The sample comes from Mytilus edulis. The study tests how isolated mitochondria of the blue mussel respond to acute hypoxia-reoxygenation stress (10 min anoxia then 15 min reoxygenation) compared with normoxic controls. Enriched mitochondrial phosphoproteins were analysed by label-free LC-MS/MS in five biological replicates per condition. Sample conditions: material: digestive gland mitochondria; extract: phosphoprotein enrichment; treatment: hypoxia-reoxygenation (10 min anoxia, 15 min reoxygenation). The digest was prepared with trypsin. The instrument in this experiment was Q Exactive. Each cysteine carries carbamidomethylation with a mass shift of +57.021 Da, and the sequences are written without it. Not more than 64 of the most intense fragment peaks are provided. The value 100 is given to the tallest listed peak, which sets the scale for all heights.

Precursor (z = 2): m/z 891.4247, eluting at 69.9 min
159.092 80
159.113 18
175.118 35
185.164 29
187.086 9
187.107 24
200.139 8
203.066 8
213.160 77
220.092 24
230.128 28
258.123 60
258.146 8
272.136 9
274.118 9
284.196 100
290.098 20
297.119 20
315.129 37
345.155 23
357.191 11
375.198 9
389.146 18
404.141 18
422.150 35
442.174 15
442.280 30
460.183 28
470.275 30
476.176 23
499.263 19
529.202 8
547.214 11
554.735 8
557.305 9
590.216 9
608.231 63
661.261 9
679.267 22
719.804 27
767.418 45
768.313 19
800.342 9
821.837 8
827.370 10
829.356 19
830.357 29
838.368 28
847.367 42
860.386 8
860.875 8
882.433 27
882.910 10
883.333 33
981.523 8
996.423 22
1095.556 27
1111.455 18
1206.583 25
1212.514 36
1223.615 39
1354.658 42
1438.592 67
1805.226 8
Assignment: EANIMQNVDHENIVR
Assignment confidence: 90%
PTMs: none
Chemical formula: C73H120N24O26S
Calculated mass: 1780.8526 Da
Share of listed intensity explained: 20%
Bonds covered: 8 of 14
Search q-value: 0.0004
Organism: Mytilus edulis
Measured neutral mass: 1780.835 Da
Order not shown by the fragments: E1-N3, H10-V14
Fragment ions: 175.118 [y1], 297.119 [b3-H2O], 315.129 [b3], 767.418 [y6], 882.433 [y7], 882.910 [precursor-NH3^2], 981.523 [y8], 1095.556 [y9], 1206.583 [y10-NH3], 1223.615 [y10], 1354.658 [y11]